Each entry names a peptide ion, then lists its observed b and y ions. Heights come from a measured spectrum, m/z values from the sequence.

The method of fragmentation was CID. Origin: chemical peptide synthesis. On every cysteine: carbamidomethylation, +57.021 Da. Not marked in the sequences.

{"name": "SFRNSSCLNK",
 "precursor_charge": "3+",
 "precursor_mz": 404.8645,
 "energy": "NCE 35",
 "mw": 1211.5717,
 "peakList": [[131.081, 0.11, "y2^2"], [147.113, 4.01, "y1"], [187.624, 1.42, "y3^2"], [196.108, 0.30, "b3^2"], [235.108, 7.60, "b2"], [253.130, 3.27, "b4^2"], [261.156, 8.20, "y2"], [267.639, 9.70, "y4^2"], [296.646, 5.69, "b5^2"], [311.155, 6.98, "y5^2"], [340.162, 25.56, "b6^2"], [354.671, 3.25, "y6^2"], [374.240, 37.77, "y3"], [391.209, 3.76, "b3"], [411.692, 8.75, "y7^2"], [420.177, 5.68, "b7^2"], [476.719, 4.13, "b8^2"], [489.743, 44.78, "y8^2"], [505.252, 10.73, "b4"], [534.270, 100.00, "y4"], [563.277, 11.21, "y9^2"], [592.284, 5.04, "b5"], [621.302, 12.00, "y5"], [679.316, 5.29, "b6"], [708.334, 1.63, "y6"], [822.377, 1.10, "y7"], [839.346, 1.16, "b7"], [952.431, 0.22, "b8"]]}

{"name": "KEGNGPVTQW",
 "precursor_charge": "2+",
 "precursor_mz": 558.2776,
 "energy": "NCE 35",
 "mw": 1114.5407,
 "peakList": [[205.097, 31.32, "y1"], [258.145, 22.55, "b2"], [292.145, 1.65, "b6^2"], [315.166, 19.84, "b3"], [333.156, 13.85, "y2"], [341.680, 2.62, "b7^2"], [392.203, 1.92, "b8^2"], [429.209, 18.84, "b4"], [434.203, 33.11, "y3"], [456.233, 16.31, "b9^2"], [486.231, 9.16, "b5"], [533.272, 3.56, "y4"], [583.283, 1.82, "b6"], [630.325, 9.83, "y5"], [682.352, 69.38, "b7"], [687.346, 12.29, "y6"], [783.400, 38.70, "b8"], [801.389, 2.70, "y7"], [858.410, 6.68, "y8"], [911.458, 100.00, "b9"], [987.453, 1.70, "y9"]]}

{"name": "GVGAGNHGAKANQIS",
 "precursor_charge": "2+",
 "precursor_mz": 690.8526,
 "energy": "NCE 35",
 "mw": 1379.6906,
 "peakList": [[214.119, 1.27, "b3"], [219.134, 0.28, "y2"], [285.156, 1.73, "b4"], [297.143, 1.28, "b7^2"], [342.177, 0.80, "b5"], [347.193, 0.96, "y3"], [361.172, 0.02, "b9^2"], [366.206, 0.47, "y7^2"], [425.220, 2.35, "b10^2"], [456.220, 1.26, "b6"], [460.738, 1.37, "b11^2"], [461.235, 1.61, "y4"], [463.246, 0.79, "y9^2"], [517.760, 3.45, "b12^2"], [520.268, 2.34, "y10^2"], [532.273, 2.86, "y5"], [548.778, 3.78, "y11^2"], [581.789, 19.95, "b13^2"], [584.297, 3.12, "y12^2"], [593.279, 12.17, "b7"], [612.808, 29.10, "y13^2"], [638.331, 100.00, "b14^2"], [650.300, 3.76, "b8"], [660.367, 10.08, "y6"], [662.342, 1.19, "y14^2"], [721.338, 19.95, "b9"], [731.405, 2.94, "y7"], [788.426, 13.40, "y8"], [849.433, 12.35, "b10"], [920.470, 4.86, "b11"], [925.485, 7.90, "y9"], [1034.513, 8.22, "b12"], [1039.528, 1.72, "y10"], [1096.549, 2.94, "y11"], [1162.571, 1.32, "b13"], [1167.587, 0.13, "y12"], [1224.608, 0.95, "y13"]]}

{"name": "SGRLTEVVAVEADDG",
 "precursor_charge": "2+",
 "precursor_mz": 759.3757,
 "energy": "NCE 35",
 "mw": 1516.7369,
 "peakList": [[301.162, 0.62, "b3"], [306.093, 2.84, "y3"], [372.206, 0.41, "b7^2"], [377.130, 5.80, "y4"], [414.246, 1.75, "b4"], [457.259, 3.45, "b9^2"], [506.173, 38.67, "y5"], [515.294, 2.40, "b5"], [571.314, 13.34, "b11^2"], [605.241, 11.85, "y6"], [606.833, 5.65, "b12^2"], [644.336, 7.79, "b6"], [664.346, 12.05, "b13^2"], [676.278, 23.01, "y7"], [687.349, 0.97, "y13^2"], [721.860, 16.96, "b14^2"], [743.405, 15.09, "b7"], [775.347, 7.08, "y8"], [842.473, 39.26, "b8"], [874.415, 3.93, "y9"], [913.510, 22.17, "b9"], [1003.458, 1.33, "y10"], [1012.579, 100.00, "b10"], [1104.505, 0.98, "y11"], [1141.621, 19.07, "b11"], [1212.658, 4.30, "b12"], [1217.590, 0.63, "y12"], [1327.685, 0.88, "b13"], [1373.691, 0.05, "y13"]]}

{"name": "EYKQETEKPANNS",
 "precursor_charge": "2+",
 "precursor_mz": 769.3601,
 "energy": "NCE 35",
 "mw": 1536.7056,
 "peakList": [[220.093, 1.06, "y2"], [293.113, 2.05, "b2"], [334.136, 5.60, "y3"], [380.185, 2.41, "y7^2"], [405.173, 2.43, "y4"], [421.208, 4.97, "b3"], [430.709, 0.29, "y8^2"], [502.226, 100.00, "y5"], [549.267, 15.61, "b4"], [559.260, 2.98, "y10^2"], [567.277, 0.59, "b9^2"], [602.796, 1.39, "b10^2"], [623.307, 66.99, "y11^2"], [630.321, 55.13, "y6"], [659.817, 7.06, "b11^2"], [678.309, 17.94, "b5"], [704.839, 77.88, "y12^2"], [716.839, 42.82, "b12^2"], [759.363, 9.09, "y7"], [779.357, 3.98, "b6"], [860.411, 55.96, "y8"], [908.400, 24.18, "b7"], [989.453, 50.34, "y9"], [1036.495, 69.29, "b8"], [1117.512, 42.38, "y10"], [1133.547, 2.80, "b9"], [1204.584, 9.43, "b10"], [1245.607, 3.84, "y11"], [1318.627, 2.93, "b11"]]}

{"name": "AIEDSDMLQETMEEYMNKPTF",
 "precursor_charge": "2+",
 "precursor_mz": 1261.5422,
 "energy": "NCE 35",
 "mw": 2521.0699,
 "peakList": [[364.187, 18.43, "y3"], [429.198, 7.81, "b4"], [492.282, 18.90, "y4"], [516.230, 3.81, "b5"], [606.325, 32.35, "y5"], [631.257, 13.56, "b6"], [645.281, 2.10, "y10^2"], [695.805, 2.72, "y11^2"], [737.365, 53.03, "y6"], [760.326, 4.18, "y12^2"], [762.297, 23.62, "b7"], [824.355, 1.50, "y13^2"], [875.382, 50.68, "b8"], [900.428, 100.00, "y7"], [946.417, 3.89, "y15^2"], [1003.440, 26.71, "b9"], [1029.471, 69.43, "y8"], [1047.447, 10.79, "y17^2"], [1128.479, 8.76, "b19^2"], [1132.483, 46.61, "b10"], [1158.514, 75.39, "y9"], [1169.482, 17.25, "y19^2"], [1179.003, 16.98, "b20^2"], [1233.530, 47.68, "b11"], [1289.554, 42.75, "y10"], [1364.571, 22.97, "b12"], [1390.602, 61.08, "y11"], [1493.613, 19.37, "b13"], [1519.644, 63.09, "y12"], [1622.656, 52.54, "b14"], [1647.703, 54.69, "y13"], [1760.787, 30.25, "y14"], [1785.719, 41.19, "b15"], [1891.828, 12.66, "y15"], [1916.760, 25.61, "b16"]]}

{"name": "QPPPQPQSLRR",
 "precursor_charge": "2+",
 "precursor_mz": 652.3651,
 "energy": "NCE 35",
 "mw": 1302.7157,
 "peakList": [[226.119, 0.83, "b2"], [323.171, 7.26, "b3"], [330.201, 0.11, "y5^2"], [331.220, 0.79, "y2"], [420.224, 0.60, "b4"], [442.757, 0.69, "y7^2"], [444.304, 0.38, "y3"], [491.283, 1.26, "y8^2"], [531.336, 17.13, "y4"], [539.809, 100.00, "y9^2"], [548.283, 2.41, "b5"], [565.309, 6.37, "b10^2"], [588.336, 11.37, "y10^2"], [659.395, 1.14, "y5"], [756.448, 3.08, "y6"], [773.394, 1.35, "b7"], [860.426, 0.83, "b8"], [884.506, 2.66, "y7"], [973.510, 0.49, "b9"], [981.559, 3.03, "y8"], [1078.612, 5.94, "y9"], [1129.611, 4.84, "b10"], [1175.664, 1.61, "y10"]]}

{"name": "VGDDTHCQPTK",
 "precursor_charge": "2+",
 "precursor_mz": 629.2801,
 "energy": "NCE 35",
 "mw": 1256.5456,
 "peakList": [[248.160, 5.44, "y2"], [313.132, 2.76, "b6^2"], [345.213, 38.50, "y3"], [387.151, 3.90, "b4"], [393.148, 1.33, "b7^2"], [457.177, 0.92, "b8^2"], [493.722, 1.04, "y8^2"], [505.703, 1.66, "b9^2"], [551.235, 100.00, "y9^2"], [556.227, 13.09, "b10^2"], [579.746, 89.50, "y10^2"], [625.258, 3.69, "b6"], [633.302, 3.65, "y5"], [770.361, 5.54, "y6"], [785.288, 6.06, "b7"], [871.409, 1.82, "y7"], [913.347, 48.12, "b8"], [1010.400, 6.62, "b9"], [1101.463, 6.49, "y9"], [1111.447, 16.82, "b10"], [1158.484, 1.97, "y10"]]}

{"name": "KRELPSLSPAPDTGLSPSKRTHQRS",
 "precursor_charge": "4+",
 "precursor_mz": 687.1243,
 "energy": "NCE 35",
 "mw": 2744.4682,
 "peakList": [[210.110, 0.03, "y5^3"], [264.138, 0.10, "y4^2"], [264.169, 0.10, "b4^2"], [285.203, 0.29, "b2"], [304.842, 0.04, "y7^3"], [312.695, 0.38, "b5^2"], [333.853, 0.25, "y8^3"], [356.211, 1.08, "b6^2"], [360.545, 0.03, "b10^3"], [366.204, 0.14, "y9^3"], [390.210, 1.11, "y3"], [392.712, 0.32, "y6^2"], [392.896, 0.32, "b11^3"], [395.215, 0.12, "y10^3"], [412.753, 3.41, "b7^2"], [414.246, 0.75, "b3"], [431.238, 0.35, "b12^3"], [432.909, 0.14, "y11^3"], [451.916, 0.64, "y12^3"], [456.269, 17.53, "b8^2"], [464.921, 0.11, "b13^3"], [483.928, 2.80, "b14^3"], [485.599, 2.73, "y13^3"], [500.276, 0.46, "y8^2"], [504.795, 4.18, "b9^2"], [521.623, 0.62, "b15^3"], [527.268, 2.45, "y4"], [527.330, 2.45, "b4"], [540.314, 18.10, "b10^2"], [548.802, 1.57, "y9^2"], [550.633, 6.54, "b16^3"], [556.292, 67.82, "y15^3"], [588.840, 2.23, "b11^2"], [592.318, 4.03, "y10^2"], [624.383, 1.42, "b5"], [628.316, 0.57, "y5"], [646.354, 6.54, "b12^2"], [648.860, 3.27, "y11^2"], [654.693, 1.68, "b19^3"], [677.371, 7.90, "y12^2"], [696.878, 0.99, "b13^2"], [706.727, 0.24, "b20^3"], [711.415, 1.69, "b6"], [725.388, 0.64, "b14^2"], [727.895, 17.76, "y13^2"], [740.389, 2.70, "y21^3"], [740.410, 2.70, "b21^3"], [781.930, 1.66, "b15^2"], [784.417, 0.29, "y6"], [785.408, 4.50, "y14^2"], [821.098, 0.36, "y23^3"], [824.499, 11.54, "b7"], [825.446, 8.94, "b16^2"], [833.935, 100.00, "y15^2"], [873.973, 0.57, "b17^2"], [880.816, 0.75, "b24^3"], [911.531, 20.08, "b8"], [912.512, 9.43, "y7"], [917.980, 69.19, "y17^2"], [961.496, 12.55, "y18^2"], [981.536, 0.31, "b19^2"], [999.544, 0.04, "y8"], [1008.584, 0.42, "b9"], [1018.038, 0.77, "y19^2"], [1059.587, 0.08, "b20^2"], [1061.554, 1.01, "y20^2"], [1079.621, 11.00, "b10"], [1166.622, 0.14, "y22^2"], [1178.640, 0.18, "b22^2"], [1291.700, 0.04, "b12"]]}

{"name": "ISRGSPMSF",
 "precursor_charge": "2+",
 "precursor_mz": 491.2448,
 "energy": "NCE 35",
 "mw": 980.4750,
 "peakList": [[166.086, 33.42, "y1"], [201.123, 2.73, "b2"], [251.143, 0.76, "b5^2"], [253.118, 9.59, "y2"], [299.669, 3.04, "b6^2"], [357.224, 4.53, "b3"], [365.189, 72.41, "b7^2"], [384.159, 2.63, "y3"], [391.187, 17.48, "y7^2"], [408.705, 100.00, "b8^2"], [414.246, 6.60, "b4"], [501.278, 1.73, "b5"], [568.244, 2.51, "y5"], [598.331, 2.35, "b6"], [625.265, 1.42, "y6"], [729.371, 8.56, "b7"], [781.366, 3.24, "y7"], [816.403, 23.95, "b8"], [868.398, 4.82, "y8"]]}

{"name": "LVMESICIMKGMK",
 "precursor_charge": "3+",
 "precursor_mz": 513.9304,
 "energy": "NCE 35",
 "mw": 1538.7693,
 "peakList": [[147.113, 0.07, "y1"], [168.091, 0.01, "y3^2"], [213.160, 5.34, "b2"], [232.138, 0.06, "y4^2"], [278.153, 0.06, "y2"], [297.659, 0.03, "y5^2"], [335.175, 0.15, "y3"], [344.200, 0.29, "b3"], [354.201, 0.12, "y6^2"], [434.216, 0.48, "y7^2"], [463.270, 0.15, "y4"], [473.243, 0.47, "b4"], [490.758, 0.41, "y8^2"], [534.274, 1.21, "y9^2"], [560.275, 0.17, "b5"], [594.310, 0.18, "y5"], [598.795, 3.14, "y10^2"], [603.308, 0.21, "b10^2"], [631.819, 0.17, "b11^2"], [664.316, 100.00, "y11^2"], [673.359, 0.24, "b6"], [697.339, 0.21, "b12^2"], [707.394, 0.12, "y6"], [713.850, 5.57, "y12^2"], [833.390, 0.04, "b7"], [867.425, 0.12, "y7"], [946.474, 0.02, "b8"], [980.509, 0.02, "y8"], [1067.541, 0.04, "y9"], [1196.584, 0.01, "y10"], [1262.630, 0.01, "b11"]]}

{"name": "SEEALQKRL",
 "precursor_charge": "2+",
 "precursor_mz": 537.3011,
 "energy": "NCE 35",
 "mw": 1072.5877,
 "peakList": [[217.082, 36.01, "b2"], [272.682, 1.22, "y4^2"], [288.203, 19.54, "y2"], [329.224, 4.92, "y5^2"], [346.124, 20.81, "b3"], [364.742, 31.86, "y6^2"], [416.298, 34.13, "y3"], [417.162, 28.10, "b4"], [429.264, 100.00, "y7^2"], [471.754, 67.77, "b8^2"], [493.785, 16.36, "y8^2"], [530.246, 5.58, "b5"], [544.357, 46.12, "y4"], [657.441, 47.88, "y5"], [658.304, 17.63, "b6"], [728.478, 48.44, "y6"], [786.399, 1.41, "b7"], [857.520, 41.14, "y7"], [942.500, 0.50, "b8"]]}